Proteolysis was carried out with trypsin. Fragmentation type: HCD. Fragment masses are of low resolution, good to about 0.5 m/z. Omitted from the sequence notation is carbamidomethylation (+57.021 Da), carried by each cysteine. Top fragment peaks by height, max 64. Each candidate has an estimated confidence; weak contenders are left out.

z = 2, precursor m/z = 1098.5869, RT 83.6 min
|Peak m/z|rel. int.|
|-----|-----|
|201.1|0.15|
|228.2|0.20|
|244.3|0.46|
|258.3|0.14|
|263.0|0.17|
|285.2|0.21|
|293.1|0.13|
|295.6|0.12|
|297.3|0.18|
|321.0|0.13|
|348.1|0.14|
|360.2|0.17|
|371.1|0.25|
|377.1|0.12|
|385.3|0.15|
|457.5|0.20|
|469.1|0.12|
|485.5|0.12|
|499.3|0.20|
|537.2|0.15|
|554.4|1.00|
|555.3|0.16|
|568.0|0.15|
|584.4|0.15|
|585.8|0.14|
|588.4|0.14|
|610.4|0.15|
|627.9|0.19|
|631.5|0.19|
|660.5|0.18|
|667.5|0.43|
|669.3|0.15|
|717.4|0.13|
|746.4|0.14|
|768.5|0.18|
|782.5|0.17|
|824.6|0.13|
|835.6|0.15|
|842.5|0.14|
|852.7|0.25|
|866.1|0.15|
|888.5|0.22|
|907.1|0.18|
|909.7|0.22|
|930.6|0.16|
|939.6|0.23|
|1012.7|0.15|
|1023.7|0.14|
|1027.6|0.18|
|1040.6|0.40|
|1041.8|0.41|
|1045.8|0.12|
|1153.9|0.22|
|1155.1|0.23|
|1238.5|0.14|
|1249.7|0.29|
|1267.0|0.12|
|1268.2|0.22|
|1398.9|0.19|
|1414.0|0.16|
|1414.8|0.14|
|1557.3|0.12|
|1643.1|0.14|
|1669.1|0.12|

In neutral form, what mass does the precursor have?
Evaluating 2 × (m/z − 1.00728) gives 2195.159 Da.

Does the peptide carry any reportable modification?
Yes, this peptide carries oxidation on M9.

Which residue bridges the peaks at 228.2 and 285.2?
Observed difference: 57.0. Matching residue: glycine (G). Residue mass: 57.0.

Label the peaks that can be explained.
mz,ion
554.4,y5+
244.3,y2+
667.5,y6+
1040.6,y10+
852.7,y8+
939.6,y9+
1153.9,y11+
285.2,b3+
228.2,b2+
499.3,b5+
907.1,y17++
555.3,y5+ isotope
930.6,b9+
1414.0,y13+
669.3,b7+
835.6,y8-NH3+
584.4,a6+

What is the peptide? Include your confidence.
1. VQGVDLGNM[+15.9949]IITSGQIPVNPK (99%)

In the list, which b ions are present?
b2, b3, b5, b7 and b9.

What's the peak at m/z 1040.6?
The ion y10+ gives the peak at m/z 1040.6; it corresponds to the last 10 residues (TSGQIPVNPK), charge 1+.

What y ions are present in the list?
y2, y5, y6, y8, y9, y10, y11, y13 and y17.

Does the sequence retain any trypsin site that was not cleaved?
Zero missed sites.